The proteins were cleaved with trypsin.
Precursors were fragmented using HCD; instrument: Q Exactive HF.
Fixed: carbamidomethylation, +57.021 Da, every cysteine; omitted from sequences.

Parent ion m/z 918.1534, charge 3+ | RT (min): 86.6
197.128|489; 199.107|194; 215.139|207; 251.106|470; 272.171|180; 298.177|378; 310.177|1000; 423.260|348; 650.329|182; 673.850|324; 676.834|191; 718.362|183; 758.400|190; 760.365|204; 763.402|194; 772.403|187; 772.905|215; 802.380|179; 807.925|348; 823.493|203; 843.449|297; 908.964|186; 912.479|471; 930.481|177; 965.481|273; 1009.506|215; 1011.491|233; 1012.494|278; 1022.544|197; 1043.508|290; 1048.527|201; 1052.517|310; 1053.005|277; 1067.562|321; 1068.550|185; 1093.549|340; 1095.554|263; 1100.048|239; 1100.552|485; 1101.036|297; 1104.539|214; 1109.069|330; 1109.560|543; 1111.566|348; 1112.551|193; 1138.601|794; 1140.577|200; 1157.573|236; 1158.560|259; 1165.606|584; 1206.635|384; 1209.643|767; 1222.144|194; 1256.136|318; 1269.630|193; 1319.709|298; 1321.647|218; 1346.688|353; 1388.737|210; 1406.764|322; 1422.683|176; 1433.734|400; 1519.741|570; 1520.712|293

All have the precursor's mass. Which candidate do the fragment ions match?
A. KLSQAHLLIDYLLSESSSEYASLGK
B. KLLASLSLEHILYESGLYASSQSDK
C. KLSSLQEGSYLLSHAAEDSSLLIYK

C, KLSSLQEGSYLLSHAAEDSSLLIYK. Matches (b and y ions) = 1 for A, 2 for B and 25 for C.

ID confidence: almost certain
Assigned peaks: 310.177 y2; 1138.601 y10; 1209.643 y11; 1165.606 b22++; 1100.552 b21-NH3++; 912.479 p-NH3+++; 1433.734 y13; 1206.635 b11; 1346.688 y12; 807.925 b15++; 423.260 y3; 1093.549 b10; 1109.069 b21++; 673.850 y12++; 1406.764 b13; 1067.562 y9; 1256.136 y23++; 1052.517 b20++; 1319.709 b12; 843.449 b8; 1043.508 b20-H2O++; 965.481 b18++; 1100.048 b21-H2O++; 772.905 b14++ 13C; 1388.737 b13-H2O; 823.493 y7; 1048.527 y19++; 1222.144 b23++; 763.402 b14-H2O++; 1112.551 y20++; 772.403 b14++; 930.481 b9